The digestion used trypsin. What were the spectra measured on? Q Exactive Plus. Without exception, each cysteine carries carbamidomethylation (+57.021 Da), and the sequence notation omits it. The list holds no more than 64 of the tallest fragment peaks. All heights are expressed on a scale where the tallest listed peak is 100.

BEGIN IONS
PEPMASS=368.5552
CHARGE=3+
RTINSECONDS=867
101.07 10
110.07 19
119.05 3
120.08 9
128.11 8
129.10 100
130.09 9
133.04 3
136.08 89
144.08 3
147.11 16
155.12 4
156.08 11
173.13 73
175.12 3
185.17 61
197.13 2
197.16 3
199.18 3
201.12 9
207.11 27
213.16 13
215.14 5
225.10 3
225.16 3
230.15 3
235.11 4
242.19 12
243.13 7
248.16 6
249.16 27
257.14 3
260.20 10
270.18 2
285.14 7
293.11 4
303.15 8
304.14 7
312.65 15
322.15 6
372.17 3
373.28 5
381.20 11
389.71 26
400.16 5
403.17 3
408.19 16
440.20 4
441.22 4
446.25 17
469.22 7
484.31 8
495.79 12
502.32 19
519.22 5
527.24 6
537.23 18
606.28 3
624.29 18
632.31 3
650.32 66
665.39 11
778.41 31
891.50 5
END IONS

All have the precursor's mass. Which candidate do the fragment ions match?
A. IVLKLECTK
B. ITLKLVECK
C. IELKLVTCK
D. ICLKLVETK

IVLKLECTK, candidate A.

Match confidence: high, 99%
Ions assigned: [(129.10, "y1-H2O"), (130.09, "y1-NH3"), (133.04, "C(cam) immonium"), (147.11, "y1"), (185.17, "a2"), (213.16, "b2"), (230.15, "y2-H2O"), (248.16, "y2"), (381.20, "y6-NH3++"), (389.71, "y6++"), (403.17, "int LEC"), (408.19, "y3"), (446.25, "y7++"), (484.31, "int LKLE"), (495.79, "y8++"), (519.22, "y4-H2O"), (537.23, "y4"), (632.31, "y5-H2O"), (650.32, "y5"), (778.41, "y6"), (891.50, "y7")]